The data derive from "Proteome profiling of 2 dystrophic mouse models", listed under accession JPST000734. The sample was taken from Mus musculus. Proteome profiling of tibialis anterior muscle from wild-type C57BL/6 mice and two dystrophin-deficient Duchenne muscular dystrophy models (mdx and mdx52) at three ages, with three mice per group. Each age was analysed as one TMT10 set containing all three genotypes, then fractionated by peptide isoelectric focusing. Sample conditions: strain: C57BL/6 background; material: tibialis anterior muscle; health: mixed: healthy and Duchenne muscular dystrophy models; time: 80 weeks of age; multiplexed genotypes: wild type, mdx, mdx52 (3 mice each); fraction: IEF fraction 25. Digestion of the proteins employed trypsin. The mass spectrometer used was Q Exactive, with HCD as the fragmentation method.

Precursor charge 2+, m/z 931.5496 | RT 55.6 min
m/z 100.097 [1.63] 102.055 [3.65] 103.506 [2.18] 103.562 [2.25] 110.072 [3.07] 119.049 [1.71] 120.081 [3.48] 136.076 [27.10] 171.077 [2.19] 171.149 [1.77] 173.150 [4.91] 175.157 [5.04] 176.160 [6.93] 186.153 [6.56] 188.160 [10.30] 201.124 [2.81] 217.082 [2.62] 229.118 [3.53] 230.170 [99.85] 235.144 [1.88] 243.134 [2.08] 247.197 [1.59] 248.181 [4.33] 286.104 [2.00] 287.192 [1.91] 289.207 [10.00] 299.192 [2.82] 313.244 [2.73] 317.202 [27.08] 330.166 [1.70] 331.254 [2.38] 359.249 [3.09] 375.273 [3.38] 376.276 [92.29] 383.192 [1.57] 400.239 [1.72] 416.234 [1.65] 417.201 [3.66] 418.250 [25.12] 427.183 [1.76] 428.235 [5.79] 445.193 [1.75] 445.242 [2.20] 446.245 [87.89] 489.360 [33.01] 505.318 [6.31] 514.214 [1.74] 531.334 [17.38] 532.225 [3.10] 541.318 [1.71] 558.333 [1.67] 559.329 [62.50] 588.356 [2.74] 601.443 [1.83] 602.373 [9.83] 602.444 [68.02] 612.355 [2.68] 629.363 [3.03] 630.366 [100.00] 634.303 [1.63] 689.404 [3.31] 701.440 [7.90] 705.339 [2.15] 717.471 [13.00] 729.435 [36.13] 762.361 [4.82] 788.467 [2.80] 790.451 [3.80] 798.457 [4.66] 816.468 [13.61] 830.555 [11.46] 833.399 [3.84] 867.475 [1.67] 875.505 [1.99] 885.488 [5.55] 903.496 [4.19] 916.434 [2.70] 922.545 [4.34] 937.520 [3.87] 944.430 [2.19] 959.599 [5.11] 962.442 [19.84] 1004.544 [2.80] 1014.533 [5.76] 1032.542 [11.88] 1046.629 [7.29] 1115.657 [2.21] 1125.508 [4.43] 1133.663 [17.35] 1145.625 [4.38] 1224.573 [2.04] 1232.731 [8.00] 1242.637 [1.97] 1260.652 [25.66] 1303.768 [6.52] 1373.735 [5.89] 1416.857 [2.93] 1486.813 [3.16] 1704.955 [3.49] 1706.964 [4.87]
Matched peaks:
- y1 +K(tmt), 376.276
- y2 +L, 489.360
- y3 +L, 602.444
- y4 +D, 717.471
- y5 +L, 830.555
- y6 +E, 959.599
- y7 +S, 1046.629
- y8 +S, 1133.663
- y9 +V, 1232.731
- y10 +A, 1303.768
- y11 +L, 1416.857
- b1 +(tmt)-S, 317.202
- b2 +E, 446.245
- b3 +L, 559.329
- b4 +A, 630.366
- b5 +V, 729.435
- b6 +S, 816.468
- b7 +S, 903.496
- b8 +E, 1032.542
- b9 +L, 1145.625
- b10 +D, 1260.652
- b11 +L, 1373.735
- b12 +L, 1486.813
- y1-NH3, 359.249
- y8-H2O, 1115.657
- y8-H2O²⁺, 558.333
- b2-H2O, 428.235
- b3-H2O, 541.318
- b4-H2O, 612.355
- b6-H2O, 798.457
- b7-H2O, 885.488
- b8-H2O, 1014.533
- b10-H2O, 1242.637
- a1, 289.207
- a2, 418.250
- a3, 531.334
- a4, 602.373
- a5, 701.440
- a6, 788.467
- a7, 875.505
- a8, 1004.544
- p-H2O²⁺, 922.545
- LD-CO internal, 201.124
- SE internal, 217.082
- LD internal, 229.118
- EL internal, 243.134
- SEL internal, 330.166
- SSEL internal, 417.201
- SELD internal, 445.193
- Imm-E, 102.055
- whole tag, 230.170
Hits: {"(tmt)-SELAVSSELDLLK(tmt)": "99%"}
Mods: a TMT 6/10/11-plex tag on the N-terminus and a TMT 6/10/11-plex tag on K13; Molecular formula: C77[13C]8H146N16[15N]2O27; Precursor error: +1.7 ppm; Explained intensity: 82%; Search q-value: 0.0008; Species: Mus musculus